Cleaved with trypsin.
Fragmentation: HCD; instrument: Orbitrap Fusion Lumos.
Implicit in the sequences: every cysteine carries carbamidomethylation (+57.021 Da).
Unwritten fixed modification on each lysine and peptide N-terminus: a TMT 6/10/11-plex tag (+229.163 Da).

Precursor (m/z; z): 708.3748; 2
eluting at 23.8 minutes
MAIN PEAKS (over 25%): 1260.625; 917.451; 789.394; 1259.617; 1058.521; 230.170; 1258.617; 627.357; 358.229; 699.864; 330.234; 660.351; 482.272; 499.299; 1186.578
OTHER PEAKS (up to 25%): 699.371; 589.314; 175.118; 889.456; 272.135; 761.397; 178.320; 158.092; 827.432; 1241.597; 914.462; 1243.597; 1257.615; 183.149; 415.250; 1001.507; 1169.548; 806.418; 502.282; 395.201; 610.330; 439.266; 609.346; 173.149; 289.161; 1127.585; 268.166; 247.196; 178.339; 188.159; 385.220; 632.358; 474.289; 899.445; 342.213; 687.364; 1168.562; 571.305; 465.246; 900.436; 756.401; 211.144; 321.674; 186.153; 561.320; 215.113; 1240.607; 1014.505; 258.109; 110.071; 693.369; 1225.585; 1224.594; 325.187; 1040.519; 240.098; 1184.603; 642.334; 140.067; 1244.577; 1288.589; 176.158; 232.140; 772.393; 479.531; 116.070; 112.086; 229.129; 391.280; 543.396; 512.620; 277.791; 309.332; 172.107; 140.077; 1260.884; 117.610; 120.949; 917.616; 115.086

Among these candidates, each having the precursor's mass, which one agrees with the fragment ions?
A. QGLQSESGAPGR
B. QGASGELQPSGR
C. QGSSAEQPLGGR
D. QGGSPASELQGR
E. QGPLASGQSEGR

Candidate C.

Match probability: 99%
Explained peaks: 112.086 imm. R-NH3, 158.092 y1-NH3, 175.118 y1, 183.149 int PL-CO, 211.144 int PL, 215.113 y2-NH3, 230.170 intact tag, 232.140 y2, 240.098 int EQ-H2O, 258.109 int EQ, 268.166 int PLG, 272.135 y3-NH3, 289.161 y3, 325.187 int PLGG, 330.234 a1, 358.229 b1, 385.220 y4-NH3, 415.250 b2, 474.289 a3, 482.272 y5-NH3, 499.299 y5, 502.282 b3, 561.320 a4, 571.305 b4-H2O, 589.314 b4, 610.330 y6-NH3, 627.357 y6, 632.358 a5, 642.334 b5-H2O, 660.351 b5, 699.371 parent-H2O²⁺, 699.864 parent-NH3²⁺, 756.401 y7, 761.397 a6, 789.394 b6, 827.432 y8, 889.456 a7, 899.445 b7-H2O, 914.462 y9, 917.451 b7, 1001.507 y10, 1014.505 b8, 1040.519 y11-H2O, 1058.521 y11, 1127.585 b9, 1184.603 b10, 1224.594 b11-NH3